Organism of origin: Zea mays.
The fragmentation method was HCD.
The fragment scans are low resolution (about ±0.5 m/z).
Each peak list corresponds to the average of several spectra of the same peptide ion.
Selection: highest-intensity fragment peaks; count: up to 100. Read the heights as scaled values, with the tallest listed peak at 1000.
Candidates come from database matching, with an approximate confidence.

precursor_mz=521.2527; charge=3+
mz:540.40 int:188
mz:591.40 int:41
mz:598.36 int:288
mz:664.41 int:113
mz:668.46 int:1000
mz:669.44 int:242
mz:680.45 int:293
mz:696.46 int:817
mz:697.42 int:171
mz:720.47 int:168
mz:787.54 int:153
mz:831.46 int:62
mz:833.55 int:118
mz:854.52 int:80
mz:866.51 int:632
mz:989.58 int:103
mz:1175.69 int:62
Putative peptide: RGYYGVWQEFEK
Confidence: 0.90
Elemental formula: C74H100N18O20; Calculated mass: 1560.7361 Da; Intensity explained: 46%; Bonds covered: 3 of 11; From protein: Polyamine oxidase 1 (MPAO1, O64411)
Explained peaks: 540.40 is b4; 680.45 is y5; 696.46 is b6; 697.42 is b6 iso1; 866.51 is y6